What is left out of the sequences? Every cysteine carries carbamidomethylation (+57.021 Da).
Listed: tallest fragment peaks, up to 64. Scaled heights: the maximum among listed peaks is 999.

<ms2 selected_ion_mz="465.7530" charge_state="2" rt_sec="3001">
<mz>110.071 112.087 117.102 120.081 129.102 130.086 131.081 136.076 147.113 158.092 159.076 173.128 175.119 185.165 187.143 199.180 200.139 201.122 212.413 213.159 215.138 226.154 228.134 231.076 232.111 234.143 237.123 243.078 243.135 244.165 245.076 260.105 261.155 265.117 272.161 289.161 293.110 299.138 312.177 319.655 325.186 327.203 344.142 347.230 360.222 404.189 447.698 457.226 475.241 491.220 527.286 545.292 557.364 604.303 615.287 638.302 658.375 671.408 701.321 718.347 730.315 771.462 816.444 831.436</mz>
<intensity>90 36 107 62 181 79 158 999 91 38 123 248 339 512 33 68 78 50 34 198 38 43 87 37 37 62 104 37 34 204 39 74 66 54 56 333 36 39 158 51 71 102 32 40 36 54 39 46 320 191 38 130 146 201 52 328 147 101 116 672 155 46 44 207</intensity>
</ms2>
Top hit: VINLSDNR, probability 50%; VLNLSDNR, probability 50%
Measured neutral mass: 929.491 Da
Ions assigned (first sequence): 175.119 -> y1 | 289.161 -> y2 | 404.189 -> y3 | 491.220 -> y4 | 604.303 -> y5 | 718.347 -> y6 | 831.436 -> y7 | 213.159 -> b2 | 327.203 -> b3 | 158.092 -> y1-NH3 | 701.321 -> y6-NH3 | 185.165 -> a2 | 112.087 -> imm. R-NH3

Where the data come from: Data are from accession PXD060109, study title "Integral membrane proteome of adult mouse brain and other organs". Sample organism: Mus musculus. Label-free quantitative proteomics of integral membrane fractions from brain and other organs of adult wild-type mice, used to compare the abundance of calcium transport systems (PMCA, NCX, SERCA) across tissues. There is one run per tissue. Protease: trypsin.